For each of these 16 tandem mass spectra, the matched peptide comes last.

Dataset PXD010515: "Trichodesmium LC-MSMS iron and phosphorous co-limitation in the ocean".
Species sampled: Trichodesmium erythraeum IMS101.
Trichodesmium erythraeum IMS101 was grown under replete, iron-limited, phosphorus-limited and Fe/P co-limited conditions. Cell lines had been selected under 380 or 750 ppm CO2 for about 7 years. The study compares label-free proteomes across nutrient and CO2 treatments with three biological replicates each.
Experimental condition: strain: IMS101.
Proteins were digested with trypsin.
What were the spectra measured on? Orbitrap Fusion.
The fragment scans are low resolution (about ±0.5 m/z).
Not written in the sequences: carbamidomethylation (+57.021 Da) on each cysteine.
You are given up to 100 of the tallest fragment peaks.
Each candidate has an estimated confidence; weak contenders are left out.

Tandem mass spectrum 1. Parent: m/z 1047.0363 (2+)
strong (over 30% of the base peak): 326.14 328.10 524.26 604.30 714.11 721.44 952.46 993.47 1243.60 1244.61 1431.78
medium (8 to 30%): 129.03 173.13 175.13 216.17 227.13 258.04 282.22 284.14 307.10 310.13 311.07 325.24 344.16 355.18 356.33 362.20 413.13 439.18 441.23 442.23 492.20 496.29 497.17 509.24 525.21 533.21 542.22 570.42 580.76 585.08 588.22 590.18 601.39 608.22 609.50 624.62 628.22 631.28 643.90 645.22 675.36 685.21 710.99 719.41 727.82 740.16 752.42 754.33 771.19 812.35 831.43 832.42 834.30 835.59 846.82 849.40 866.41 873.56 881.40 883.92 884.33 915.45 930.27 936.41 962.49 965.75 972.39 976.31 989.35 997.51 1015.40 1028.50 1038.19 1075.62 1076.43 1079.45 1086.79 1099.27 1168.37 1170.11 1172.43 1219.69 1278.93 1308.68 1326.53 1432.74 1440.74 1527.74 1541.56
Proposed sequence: YVPETLM[+15.9949]PALLQLETACK [90%]
Modifications: oxidation on M7; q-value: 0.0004
Explained peaks: y2 +CK at 307.10 | y5 +ETA at 608.22 | y6 +L at 721.44 | y7 +Q at 849.40 | y8 +L at 962.49 | y9 +L at 1075.62 | y11 +PA at 1243.60 | y13^2 +LM[+15.9949] at 752.42 | y1-H2O at 129.03 | a6 at 675.36 | b5 or y5-H2O at 590.18 | p-H2O^2 at 1038.19

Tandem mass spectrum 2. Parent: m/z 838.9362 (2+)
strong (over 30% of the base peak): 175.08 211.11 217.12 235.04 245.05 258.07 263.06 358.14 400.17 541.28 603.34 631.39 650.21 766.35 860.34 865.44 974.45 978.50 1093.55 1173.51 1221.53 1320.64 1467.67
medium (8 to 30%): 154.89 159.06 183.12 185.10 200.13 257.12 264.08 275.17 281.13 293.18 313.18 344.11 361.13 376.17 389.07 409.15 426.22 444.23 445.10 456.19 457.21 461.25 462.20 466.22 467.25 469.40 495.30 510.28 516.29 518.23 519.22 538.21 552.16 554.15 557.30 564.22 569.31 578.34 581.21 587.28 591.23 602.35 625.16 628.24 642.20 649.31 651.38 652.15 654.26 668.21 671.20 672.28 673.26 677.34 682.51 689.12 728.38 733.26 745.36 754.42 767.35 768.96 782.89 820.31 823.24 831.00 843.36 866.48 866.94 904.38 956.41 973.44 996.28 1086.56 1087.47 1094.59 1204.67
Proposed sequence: DFLQSLLDNLGWQK [99%]
Modifications: none; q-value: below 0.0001
Explained peaks: y2 +QK at 275.17 | y3 +W at 461.25 | y4 +G at 518.23 | y5 +L at 631.39 | y6 +N at 745.36 | y7 +D at 860.34 | y8 +L at 973.44 | y9 +L at 1086.56 | y10 +S at 1173.51 | y10^2 at 587.28 | b2 +DF at 263.06 | b3 +L at 376.17 | b5 +QS at 591.23 | y2-H2O at 257.12 | y2-NH3 at 258.07 | y7-NH3 at 843.36 | y8-NH3 at 956.41 | b2-H2O at 245.05 | b3-H2O at 358.14 | a2 at 235.04 | a8 at 904.38 | imm(W) at 159.06

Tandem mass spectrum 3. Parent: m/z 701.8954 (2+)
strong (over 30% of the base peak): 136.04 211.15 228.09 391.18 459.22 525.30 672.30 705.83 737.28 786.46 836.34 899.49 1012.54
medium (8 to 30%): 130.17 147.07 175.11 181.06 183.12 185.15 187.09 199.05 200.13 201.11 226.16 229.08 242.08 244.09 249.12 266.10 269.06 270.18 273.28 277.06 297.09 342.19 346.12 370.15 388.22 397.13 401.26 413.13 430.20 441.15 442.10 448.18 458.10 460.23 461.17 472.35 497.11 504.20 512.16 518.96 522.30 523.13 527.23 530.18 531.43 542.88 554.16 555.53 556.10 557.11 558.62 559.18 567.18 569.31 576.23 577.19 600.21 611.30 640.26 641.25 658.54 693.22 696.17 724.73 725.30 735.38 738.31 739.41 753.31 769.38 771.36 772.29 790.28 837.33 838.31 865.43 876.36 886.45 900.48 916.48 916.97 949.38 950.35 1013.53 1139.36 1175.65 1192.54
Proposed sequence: LNYLLNFHQIK [99%]
Modifications: none; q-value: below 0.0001
Explained peaks: y1 +K at 147.07 | y3 +QI at 388.22 | y4 +H at 525.30 | y5 +F at 672.30 | y6 +N at 786.46 | y7 +L at 899.49 | y8 +L at 1012.54 | y9 +Y at 1175.65 | b2 +LN at 228.09 | b3 +Y at 391.18 | b4 +L at 504.20 | y6-NH3 at 769.38 | b2-NH3 at 211.15 | a2 at 200.13 | imm(Y) at 136.04 | y7 isotope at 900.48 | y8 isotope at 1013.53

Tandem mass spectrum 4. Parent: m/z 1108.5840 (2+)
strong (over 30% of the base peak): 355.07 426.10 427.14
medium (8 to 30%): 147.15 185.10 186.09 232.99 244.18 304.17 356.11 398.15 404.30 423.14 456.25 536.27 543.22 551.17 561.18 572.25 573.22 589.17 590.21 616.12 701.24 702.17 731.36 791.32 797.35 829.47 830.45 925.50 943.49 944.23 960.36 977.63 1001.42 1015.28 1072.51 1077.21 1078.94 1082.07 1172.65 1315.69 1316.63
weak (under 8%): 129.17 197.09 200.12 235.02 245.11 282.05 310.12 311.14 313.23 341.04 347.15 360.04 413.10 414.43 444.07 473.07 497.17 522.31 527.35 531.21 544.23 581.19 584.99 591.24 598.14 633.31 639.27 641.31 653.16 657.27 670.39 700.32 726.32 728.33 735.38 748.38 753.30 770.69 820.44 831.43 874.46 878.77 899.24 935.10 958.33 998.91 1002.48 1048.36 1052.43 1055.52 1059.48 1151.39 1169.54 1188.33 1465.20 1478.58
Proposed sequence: [-17.0265]-QGADAYIAKPFQPTELVGTVK [99%]
Modifications: cyclisation to pyroglutamate on the N-terminus; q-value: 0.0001
Explained peaks: y1 +K at 147.15 | y3 +TV at 347.15 | y4 +G at 404.30 | y9 at 943.49 | y10^2 +Q at 536.27 | y12 +PF at 1315.69 | b4 at 355.07 | b5 +A at 426.10 | b6 +Y at 589.17 | b7 +I at 702.17 | y7-NH3 at 728.33 | y8-NH3 at 829.47 | y9-H2O at 925.50 | b6-NH3 at 572.25 | a5 at 398.15 | a6 at 561.18 | b4 isotope at 356.11 | b5 isotope at 427.14 | y8-NH3 isotope at 830.45 | y12 isotope at 1316.63

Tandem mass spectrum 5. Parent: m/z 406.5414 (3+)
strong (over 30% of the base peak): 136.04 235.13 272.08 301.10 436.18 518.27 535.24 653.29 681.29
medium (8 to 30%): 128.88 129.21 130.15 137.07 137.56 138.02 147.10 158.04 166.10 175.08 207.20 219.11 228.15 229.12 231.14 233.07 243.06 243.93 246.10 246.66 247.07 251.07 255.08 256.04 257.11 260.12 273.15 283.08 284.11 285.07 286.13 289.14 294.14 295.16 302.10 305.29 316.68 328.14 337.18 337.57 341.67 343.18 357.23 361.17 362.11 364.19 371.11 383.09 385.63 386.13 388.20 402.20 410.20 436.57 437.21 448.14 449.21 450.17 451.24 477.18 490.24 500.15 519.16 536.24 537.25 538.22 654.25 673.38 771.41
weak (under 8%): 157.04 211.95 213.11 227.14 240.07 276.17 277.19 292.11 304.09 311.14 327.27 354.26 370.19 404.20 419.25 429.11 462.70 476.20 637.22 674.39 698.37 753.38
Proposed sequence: YHFPHLEFK [99%]
Modifications: none; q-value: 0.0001
Explained peaks: y1 +K at 147.10 | y2 +F at 294.14 | y5 +HLE at 673.38 | y5^2 at 337.18 | b2 +YH at 301.10 | b3 +F at 448.14 | b5^2 +PH at 341.67 | b7^2 +LE at 462.70 | y2-H2O at 276.17 | y2-NH3 at 277.19 | y6-NH3 at 753.38 | imm(Y) at 136.04 | y5 isotope at 674.39

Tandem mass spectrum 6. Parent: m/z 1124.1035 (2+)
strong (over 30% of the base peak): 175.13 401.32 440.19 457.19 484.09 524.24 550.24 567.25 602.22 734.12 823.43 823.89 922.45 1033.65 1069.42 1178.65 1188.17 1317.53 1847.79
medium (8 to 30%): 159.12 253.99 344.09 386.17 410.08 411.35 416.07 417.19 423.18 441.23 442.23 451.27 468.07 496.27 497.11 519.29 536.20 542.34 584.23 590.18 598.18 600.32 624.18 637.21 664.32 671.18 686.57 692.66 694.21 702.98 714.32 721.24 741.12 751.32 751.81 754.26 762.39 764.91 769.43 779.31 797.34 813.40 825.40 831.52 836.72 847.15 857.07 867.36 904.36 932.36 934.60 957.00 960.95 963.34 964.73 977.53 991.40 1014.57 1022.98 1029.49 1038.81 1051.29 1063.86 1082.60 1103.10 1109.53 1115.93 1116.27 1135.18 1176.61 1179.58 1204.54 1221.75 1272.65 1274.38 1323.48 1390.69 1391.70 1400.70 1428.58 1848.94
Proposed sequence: SSQVAEVRPDISYSIVDLLR [90%]
Modifications: none; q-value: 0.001
Explained peaks: y1 +R at 175.13 | y3 +LL at 401.32 | y10 at 1178.65 | y12 +PD at 1390.69 | y14^2 +VR at 823.89 | b6 at 602.22 | b10 at 1069.42 | b6-H2O at 584.23 | y10 isotope at 1179.58 | y12 isotope at 1391.70

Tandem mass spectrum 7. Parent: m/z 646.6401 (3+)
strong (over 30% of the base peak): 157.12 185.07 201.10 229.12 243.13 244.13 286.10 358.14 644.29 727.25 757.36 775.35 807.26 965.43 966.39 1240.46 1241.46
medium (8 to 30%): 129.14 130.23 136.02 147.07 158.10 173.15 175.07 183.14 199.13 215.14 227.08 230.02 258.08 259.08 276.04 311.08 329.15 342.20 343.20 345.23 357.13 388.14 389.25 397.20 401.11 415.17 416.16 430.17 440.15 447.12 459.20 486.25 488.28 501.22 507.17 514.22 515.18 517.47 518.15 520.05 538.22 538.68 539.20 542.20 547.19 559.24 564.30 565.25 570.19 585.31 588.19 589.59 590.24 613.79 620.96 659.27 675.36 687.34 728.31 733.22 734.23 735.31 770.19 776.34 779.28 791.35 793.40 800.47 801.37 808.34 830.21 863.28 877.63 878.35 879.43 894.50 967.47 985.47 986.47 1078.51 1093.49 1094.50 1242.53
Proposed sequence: ALGDIEVFQSAYHEACK [99%]
Modifications: only the fixed ones; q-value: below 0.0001
Explained peaks: y1 +K at 147.07 | y4 +EAC at 507.17 | y5 +H at 644.29 | y6 +Y at 807.26 | y7 +A at 878.35 | y8 +S at 965.43 | y9 +Q at 1093.49 | y9^2 at 547.19 | y10 +F at 1240.46 | y10^2 at 620.96 | y12^2 +EV at 735.31 | y13^2 +I at 791.35 | y15^2 +GD at 877.63 | b2 +AL at 185.07 | b4 +GD at 357.13 | a2 at 157.12 | a4 at 329.15 | imm(Y) at 136.02 | y6 isotope at 808.34 | y7 isotope at 879.43 | y8 isotope at 966.39 | y9 isotope at 1094.50

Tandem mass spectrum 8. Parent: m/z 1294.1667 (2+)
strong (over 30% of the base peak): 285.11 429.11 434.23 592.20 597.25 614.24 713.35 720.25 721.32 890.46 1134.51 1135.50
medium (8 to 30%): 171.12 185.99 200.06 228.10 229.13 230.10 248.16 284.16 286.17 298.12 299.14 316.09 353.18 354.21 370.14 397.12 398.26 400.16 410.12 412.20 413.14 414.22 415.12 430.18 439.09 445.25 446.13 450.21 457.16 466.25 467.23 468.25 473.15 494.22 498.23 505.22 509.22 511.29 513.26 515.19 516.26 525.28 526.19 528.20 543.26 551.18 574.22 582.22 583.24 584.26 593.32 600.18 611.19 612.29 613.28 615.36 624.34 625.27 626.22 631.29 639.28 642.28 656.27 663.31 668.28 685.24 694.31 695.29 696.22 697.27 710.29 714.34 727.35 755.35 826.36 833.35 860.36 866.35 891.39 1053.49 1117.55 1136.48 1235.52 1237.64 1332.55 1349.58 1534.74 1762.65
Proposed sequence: VANIDEAINLANNTPFGLGASAWTK [99%]
Modifications: none; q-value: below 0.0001
Explained peaks: y2 +TK at 248.16 | y3 +W at 434.23 | y4 +A at 505.22 | y5 +S at 592.20 | y6 +A at 663.31 | y7 +G at 720.25 | y8 +L at 833.35 | y9 +G at 890.46 | y11 +PF at 1134.51 | y12 +T at 1235.52 | y13 +N at 1349.58 | y15 +AN at 1534.74 | b2 +VA at 171.12 | b3 +N at 285.11 | b5 +ID at 513.26 | b6 +E at 642.28 | b7 +A at 713.35 | b8 +I at 826.36 | b10 +NL at 1053.49 | y2-H2O at 230.10 | y5-H2O at 574.22 | y11-NH3 at 1117.55 | y13-NH3 at 1332.55 | b6-NH3 at 625.27 | b7-H2O at 695.29 | b7-NH3 at 696.22 | a4 at 370.14 | a6 at 614.24 | a7 at 685.24 | y5 isotope at 593.32 | b7-NH3 isotope at 697.27 | b7 isotope at 714.34 | y9 isotope at 891.39 | y11 isotope at 1135.50

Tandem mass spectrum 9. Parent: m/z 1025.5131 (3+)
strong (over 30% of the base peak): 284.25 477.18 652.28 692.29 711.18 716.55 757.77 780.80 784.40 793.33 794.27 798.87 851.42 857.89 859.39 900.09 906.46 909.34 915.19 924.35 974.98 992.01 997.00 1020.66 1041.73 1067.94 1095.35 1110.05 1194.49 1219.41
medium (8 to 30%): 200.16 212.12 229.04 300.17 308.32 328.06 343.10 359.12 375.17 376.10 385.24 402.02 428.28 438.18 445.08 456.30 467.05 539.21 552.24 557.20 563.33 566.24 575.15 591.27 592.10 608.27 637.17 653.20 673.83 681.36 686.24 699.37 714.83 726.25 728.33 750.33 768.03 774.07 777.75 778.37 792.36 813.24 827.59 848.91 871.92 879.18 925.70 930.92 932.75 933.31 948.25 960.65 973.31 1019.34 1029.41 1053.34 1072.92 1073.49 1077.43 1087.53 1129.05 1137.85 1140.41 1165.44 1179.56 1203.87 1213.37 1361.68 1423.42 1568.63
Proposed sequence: NNM[+15.9949]LNISQSPVFHNSGDAIILTTNTQTK [99%]
Modifications: oxidation on M3; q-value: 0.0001
Explained peaks: y4 at 477.18 | y5 +N at 591.27 | y6 +T at 692.29 | y7 +T at 793.33 | y8 +L at 906.46 | y16^2 at 857.89 | y17^2 +F at 930.92 | b2 +NN at 229.04 | b12 at 1361.68 | b16^2 at 879.18 | y3-NH3 or b3-NH3 at 359.12 | y7 isotope at 794.27

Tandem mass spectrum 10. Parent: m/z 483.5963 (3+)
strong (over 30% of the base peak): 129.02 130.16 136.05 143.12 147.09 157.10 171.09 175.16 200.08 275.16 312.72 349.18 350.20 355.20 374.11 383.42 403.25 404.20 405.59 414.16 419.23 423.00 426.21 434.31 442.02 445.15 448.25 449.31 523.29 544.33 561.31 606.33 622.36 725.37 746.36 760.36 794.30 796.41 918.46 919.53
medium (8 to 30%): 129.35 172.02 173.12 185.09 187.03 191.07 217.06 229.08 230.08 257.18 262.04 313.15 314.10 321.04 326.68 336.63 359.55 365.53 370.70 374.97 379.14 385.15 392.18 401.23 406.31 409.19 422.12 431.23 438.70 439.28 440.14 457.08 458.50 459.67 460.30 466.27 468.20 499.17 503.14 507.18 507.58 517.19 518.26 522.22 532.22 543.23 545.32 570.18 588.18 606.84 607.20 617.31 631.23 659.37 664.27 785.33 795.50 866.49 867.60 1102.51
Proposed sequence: FAQALGDSDGIVKK [99%]
Modifications: none; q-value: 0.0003
Explained peaks: y1 +K at 147.09 | y2 +K at 275.16 | y5 +GIV at 544.33 | y6 +D at 659.37 | y7 +S at 746.36 | y8^2 +D at 431.23 | y9 +G at 918.46 | y11 +AL at 1102.51 | b6 at 588.18 | y1-H2O at 129.02 | y2-H2O at 257.18 | b4-NH3 at 401.23 | b6-H2O at 570.18 | a2 at 191.07 | y3 or y7^2 at 374.11 | y9 isotope at 919.53

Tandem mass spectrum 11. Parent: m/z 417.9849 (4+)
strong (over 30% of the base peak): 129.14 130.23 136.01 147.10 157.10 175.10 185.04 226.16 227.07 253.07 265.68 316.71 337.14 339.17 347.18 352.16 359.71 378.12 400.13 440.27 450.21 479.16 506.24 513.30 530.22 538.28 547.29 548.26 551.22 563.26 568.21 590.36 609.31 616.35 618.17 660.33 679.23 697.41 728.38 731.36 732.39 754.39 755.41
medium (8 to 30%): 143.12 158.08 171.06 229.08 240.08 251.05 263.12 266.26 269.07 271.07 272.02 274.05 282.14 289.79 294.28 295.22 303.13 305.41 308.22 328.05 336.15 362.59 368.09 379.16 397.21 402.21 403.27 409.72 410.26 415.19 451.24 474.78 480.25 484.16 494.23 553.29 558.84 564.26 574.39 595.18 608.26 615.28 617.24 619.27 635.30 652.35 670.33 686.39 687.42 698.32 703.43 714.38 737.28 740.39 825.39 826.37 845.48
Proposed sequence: KRFDIALAGGQDHLK [99%]
Modifications: none; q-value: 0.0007
Explained peaks: y1 +K at 147.10 | y3 +HL at 397.21 | y6 +GQD at 697.41 | y7 +G at 754.39 | y8 +A at 825.39 | b2^2 +KR at 143.12 | b4 +FD at 547.29 | b5 +I at 660.33 | b6 +A at 731.36 | y4-H2O at 494.23 | b3-NH3 at 415.19 | b6-NH3 at 714.38 | a6 at 703.43 | y7 isotope at 755.41

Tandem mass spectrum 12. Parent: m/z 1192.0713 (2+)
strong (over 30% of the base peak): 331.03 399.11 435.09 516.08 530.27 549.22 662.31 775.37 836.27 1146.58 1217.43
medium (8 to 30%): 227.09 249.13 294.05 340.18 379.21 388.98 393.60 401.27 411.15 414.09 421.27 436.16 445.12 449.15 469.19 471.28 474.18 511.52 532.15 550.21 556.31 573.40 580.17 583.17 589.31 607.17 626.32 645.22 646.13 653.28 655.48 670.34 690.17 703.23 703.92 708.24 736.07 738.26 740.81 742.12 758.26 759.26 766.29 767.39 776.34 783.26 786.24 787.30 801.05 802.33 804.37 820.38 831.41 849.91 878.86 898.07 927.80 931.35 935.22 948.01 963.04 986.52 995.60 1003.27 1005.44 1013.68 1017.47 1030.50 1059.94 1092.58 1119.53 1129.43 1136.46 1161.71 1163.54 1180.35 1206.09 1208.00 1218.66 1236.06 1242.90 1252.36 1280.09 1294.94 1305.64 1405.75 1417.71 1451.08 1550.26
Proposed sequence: IYDNTTEELSAEEILLNCQK [99%]
Modifications: only the fixed ones; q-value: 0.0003
Explained peaks: y3 +CQK at 435.09 | y4 +N at 549.22 | y5 +L at 662.31 | y6 +L at 775.37 | y8 +EI at 1017.47 | y9 +E at 1146.58 | y10 +A at 1217.43 | y12 +LS at 1417.71 | b5 at 607.17 | b6 +T at 708.24 | y4-NH3 at 532.15 | b5-H2O at 589.31 | b7-NH3 at 820.38 | a2 at 249.13 | y3 isotope at 436.16 | y6 isotope at 776.34

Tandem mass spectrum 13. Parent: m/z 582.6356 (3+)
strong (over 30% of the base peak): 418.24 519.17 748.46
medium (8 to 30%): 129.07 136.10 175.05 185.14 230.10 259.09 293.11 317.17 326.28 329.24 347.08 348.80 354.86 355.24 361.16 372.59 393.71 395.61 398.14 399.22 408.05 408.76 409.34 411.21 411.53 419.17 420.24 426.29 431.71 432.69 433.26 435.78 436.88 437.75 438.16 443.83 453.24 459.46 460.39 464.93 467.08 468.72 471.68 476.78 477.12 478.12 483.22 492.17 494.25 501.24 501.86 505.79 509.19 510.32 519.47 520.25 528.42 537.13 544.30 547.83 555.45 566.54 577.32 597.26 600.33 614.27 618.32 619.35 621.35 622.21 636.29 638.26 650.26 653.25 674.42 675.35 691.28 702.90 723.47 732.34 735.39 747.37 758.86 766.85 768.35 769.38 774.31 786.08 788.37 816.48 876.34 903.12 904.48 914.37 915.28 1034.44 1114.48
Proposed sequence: ITKPEATEEEVTTAAR [99%]
Modifications: none; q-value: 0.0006
Explained peaks: y1 +R at 175.05 | y3 +AA at 317.17 | y4 +T at 418.24 | y5 +T at 519.17 | y6 +V at 618.32 | y7 +E at 747.37 | y8 +E at 876.34 | b8^2 at 435.78 | b11^2 +EEV at 614.27 | y5-H2O at 501.24 | y6-H2O at 600.33

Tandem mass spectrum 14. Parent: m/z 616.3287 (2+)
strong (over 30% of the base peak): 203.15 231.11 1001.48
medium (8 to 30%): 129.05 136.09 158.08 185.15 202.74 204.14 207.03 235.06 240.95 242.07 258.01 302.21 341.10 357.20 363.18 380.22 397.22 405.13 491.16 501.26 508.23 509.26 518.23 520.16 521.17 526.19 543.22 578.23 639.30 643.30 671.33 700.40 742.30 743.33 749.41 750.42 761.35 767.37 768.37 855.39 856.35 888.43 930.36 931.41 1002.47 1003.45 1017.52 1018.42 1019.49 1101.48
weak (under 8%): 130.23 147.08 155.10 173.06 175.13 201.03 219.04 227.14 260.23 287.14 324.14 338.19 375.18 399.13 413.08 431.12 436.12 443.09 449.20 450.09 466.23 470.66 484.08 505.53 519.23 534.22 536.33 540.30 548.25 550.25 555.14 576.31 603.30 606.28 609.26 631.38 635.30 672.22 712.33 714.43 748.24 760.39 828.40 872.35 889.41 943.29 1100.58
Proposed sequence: MVAYQLEHIK [99%]
Modifications: none; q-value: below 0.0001
Explained peaks: y1 +K at 147.08 | y2 +I at 260.23 | y3 +H at 397.22 | y4 +E at 526.19 | y5 +L at 639.30 | y6 +Q at 767.37 | y7 +Y at 930.36 | y8 +A at 1001.48 | y8^2 at 501.26 | y9 +V at 1100.58 | b2 +MV at 231.11 | b3 +A at 302.21 | y1-H2O at 129.05 | y2-H2O at 242.07 | y4-H2O at 508.23 | y6-H2O at 749.41 | a2 at 203.15 | imm(Y) at 136.09 | y6 isotope at 768.37 | y7 isotope at 931.41 | y8 isotope at 1002.47

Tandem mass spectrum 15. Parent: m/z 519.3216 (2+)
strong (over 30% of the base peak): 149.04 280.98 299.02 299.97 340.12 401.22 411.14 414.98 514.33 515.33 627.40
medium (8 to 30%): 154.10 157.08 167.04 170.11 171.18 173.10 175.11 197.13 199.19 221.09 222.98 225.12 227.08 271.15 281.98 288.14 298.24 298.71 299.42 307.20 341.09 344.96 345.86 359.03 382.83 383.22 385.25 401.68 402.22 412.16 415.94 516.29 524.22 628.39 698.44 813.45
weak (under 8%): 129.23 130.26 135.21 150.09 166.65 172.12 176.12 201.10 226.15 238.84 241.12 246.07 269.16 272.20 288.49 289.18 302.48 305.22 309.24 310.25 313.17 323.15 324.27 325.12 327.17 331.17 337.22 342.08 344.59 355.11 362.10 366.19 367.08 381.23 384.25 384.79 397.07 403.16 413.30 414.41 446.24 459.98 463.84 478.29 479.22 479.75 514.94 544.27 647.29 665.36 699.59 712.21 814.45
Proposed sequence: [-17.0265]-QLDALILLR [99%]
Modifications: cyclisation to pyroglutamate on the N-terminus; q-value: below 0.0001
Explained peaks: y1 +R at 175.11 | y2 +L at 288.14 | y3 +L at 401.22 | y4 +I at 514.33 | y5 +L at 627.40 | y6 +A at 698.44 | y7 +D at 813.45 | b2 +[-17.0265]-QL at 225.12 | b3 +D at 340.12 | b4 +A at 411.14 | b5 +L at 524.22 | y1-H2O at 157.08 | y2-NH3 at 271.15 | y3-H2O at 383.22 | b3-NH3 at 323.15 | a2 at 197.13 | y5 isotope at 628.39 | y6 isotope at 699.59

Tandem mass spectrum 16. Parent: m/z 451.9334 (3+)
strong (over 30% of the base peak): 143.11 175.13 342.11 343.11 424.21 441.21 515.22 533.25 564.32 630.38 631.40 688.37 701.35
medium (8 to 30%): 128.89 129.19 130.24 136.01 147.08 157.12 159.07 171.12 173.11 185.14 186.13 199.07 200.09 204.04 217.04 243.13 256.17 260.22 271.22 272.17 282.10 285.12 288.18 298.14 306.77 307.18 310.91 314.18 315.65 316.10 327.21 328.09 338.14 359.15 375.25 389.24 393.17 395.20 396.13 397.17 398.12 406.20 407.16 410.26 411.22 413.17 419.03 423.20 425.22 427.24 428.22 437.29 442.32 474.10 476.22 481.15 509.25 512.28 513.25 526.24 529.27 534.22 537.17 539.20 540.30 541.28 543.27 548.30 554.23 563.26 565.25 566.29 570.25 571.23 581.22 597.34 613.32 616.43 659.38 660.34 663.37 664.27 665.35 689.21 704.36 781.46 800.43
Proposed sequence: VGANVLVAPGTSIR [99%]
Modifications: none; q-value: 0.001
Explained peaks: y1 +R at 175.13 | y2 +I at 288.18 | y3 +S at 375.25 | y4 +T at 476.22 | y5 +G at 533.25 | y6 +P at 630.38 | y7 +A at 701.35 | y8 +V at 800.43 | y11^2 +NVL at 564.32 | b4 at 342.11 | b5 +V at 441.21 | b6 +L at 554.23 | b7^2 +V at 327.21 | y6-NH3 at 613.32 | b5-H2O at 423.20 | b5-NH3 at 424.21 | b2 or y1-H2O at 157.12 | y5 isotope at 534.22 | y6 isotope at 631.40